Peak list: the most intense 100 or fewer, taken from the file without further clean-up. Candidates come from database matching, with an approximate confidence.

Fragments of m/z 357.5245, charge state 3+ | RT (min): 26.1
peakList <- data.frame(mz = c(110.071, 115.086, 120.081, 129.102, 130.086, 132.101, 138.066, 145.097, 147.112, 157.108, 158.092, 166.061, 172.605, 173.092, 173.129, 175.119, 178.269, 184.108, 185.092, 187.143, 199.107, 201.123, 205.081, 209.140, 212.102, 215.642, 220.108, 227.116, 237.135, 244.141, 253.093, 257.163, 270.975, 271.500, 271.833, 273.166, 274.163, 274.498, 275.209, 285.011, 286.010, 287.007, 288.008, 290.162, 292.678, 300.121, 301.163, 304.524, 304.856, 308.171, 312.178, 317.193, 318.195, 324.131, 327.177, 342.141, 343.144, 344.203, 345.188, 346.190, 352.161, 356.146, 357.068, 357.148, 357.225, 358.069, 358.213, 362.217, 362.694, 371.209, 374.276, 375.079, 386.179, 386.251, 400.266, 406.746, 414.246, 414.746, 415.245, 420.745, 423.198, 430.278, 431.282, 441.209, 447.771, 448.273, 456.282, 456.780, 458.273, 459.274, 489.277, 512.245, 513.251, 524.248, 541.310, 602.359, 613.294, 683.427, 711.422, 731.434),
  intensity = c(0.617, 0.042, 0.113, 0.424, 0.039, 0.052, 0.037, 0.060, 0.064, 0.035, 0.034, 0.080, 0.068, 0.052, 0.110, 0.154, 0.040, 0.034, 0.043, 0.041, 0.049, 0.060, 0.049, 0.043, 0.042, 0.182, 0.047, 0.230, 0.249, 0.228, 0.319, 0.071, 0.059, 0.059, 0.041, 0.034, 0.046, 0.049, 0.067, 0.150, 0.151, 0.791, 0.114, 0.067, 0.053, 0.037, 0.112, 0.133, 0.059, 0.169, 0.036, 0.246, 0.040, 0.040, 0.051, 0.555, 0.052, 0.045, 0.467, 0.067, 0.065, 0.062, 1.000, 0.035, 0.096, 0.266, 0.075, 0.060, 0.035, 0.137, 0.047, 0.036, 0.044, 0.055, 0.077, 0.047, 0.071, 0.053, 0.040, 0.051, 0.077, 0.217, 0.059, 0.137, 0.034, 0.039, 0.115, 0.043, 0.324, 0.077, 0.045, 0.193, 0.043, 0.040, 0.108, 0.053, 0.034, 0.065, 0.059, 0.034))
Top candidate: SRTLTAVHDA [99%]
Modified residues: none
Elemental formula: C44H75N15O16
Precursor mass error: +0.0 ppm
Share of listed intensity explained: 36%
Backbone bonds with an ion: 7 of 9
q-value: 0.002
Observed mass: 1069.552 Da
Stretches of unproven order: S1-R2, D9-A10
Labelled peaks: y2 (205.081) | y3 (342.141) | y4 (441.209) | y5 (512.245) | y6 (613.294) | b2 (244.141) | b3 (345.188) | b4 (458.273) | y3-H2O (324.131) | y4-H2O (423.198) | y4-H2O²⁺ (212.102) | b2-NH3 (227.116) | b3-H2O (327.177) | b5-H2O (541.310) | b7-H2O (711.422) | a3 (317.193) | a4 (430.278) | int AVH (308.171) | int VHD (352.161) | Imm-H (110.071) | a3 iso1 (318.195) | y3 iso1 (343.144) | b3 iso1 (346.190) | a4 iso1 (431.282) | b4 iso1 (459.274) | y5 iso1 (513.251)

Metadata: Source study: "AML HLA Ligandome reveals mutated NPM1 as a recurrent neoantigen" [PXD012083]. The sample under study is from Homo sapiens. Conditions of this sample: clinical group: acute myeloid leukemia; extract: HLA-bound peptides (immunoprecipitation). Which protease was used? None; the peptides were measured undigested. Precursors were fragmented using HCD.